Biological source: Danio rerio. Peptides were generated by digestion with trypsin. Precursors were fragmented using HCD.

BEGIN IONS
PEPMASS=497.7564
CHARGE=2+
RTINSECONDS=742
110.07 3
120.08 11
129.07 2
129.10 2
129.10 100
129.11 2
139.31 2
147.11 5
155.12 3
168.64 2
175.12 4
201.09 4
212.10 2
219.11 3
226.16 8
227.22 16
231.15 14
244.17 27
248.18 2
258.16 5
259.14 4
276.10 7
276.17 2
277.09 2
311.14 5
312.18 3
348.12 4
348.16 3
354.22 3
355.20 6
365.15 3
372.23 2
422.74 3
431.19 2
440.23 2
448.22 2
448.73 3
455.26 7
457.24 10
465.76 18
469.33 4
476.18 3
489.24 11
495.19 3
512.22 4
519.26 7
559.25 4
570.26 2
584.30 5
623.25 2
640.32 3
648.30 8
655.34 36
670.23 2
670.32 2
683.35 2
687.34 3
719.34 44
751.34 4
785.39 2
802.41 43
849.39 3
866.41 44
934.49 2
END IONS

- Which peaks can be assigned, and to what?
  147.11 (y1); 244.17 (y2); 372.23 (y3); 519.26 (y4); 648.30 (y5); 719.34 (y6); 866.41 (y7); 276.17 (b2); 751.34 (b6); 129.10 (y1-H2O); 226.16 (y2-H2O); 354.22 (y3-H2O); 355.20 (y3-NH3); 455.26 (y4-CH4SO); 584.30 (y5-CH4SO); 655.34 (y6-CH4SO); 802.41 (y7-CH4SO); 849.39 (y7-NH3); 258.16 (b2-H2O); 259.14 (b2-NH3); 687.34 (b6-CH4SO); 248.18 (a2); 465.76 (precursor-CH4SO^2); 489.24 (precursor-NH3^2); 348.12 (int AEM[Oxidation]); 348.16 (int FAE); 476.18 (int AEM[Oxidation]Q); 495.19 (int FAEM[Oxidation]); 120.08 (immonium F)

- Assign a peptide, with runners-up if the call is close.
  KFAEM[Oxidation]QPK (prob. 0.99)

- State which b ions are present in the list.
  b2 and b6.

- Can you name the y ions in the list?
  y1, y2, y3, y4, y5, y6 and y7.

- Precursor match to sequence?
  Referenced to the computed m/z of 497.7550, the error is +2.9 ppm.

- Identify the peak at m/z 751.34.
  The peak at m/z 751.34 is b6: the first 6 residues (KFAEMQ), charge 1+.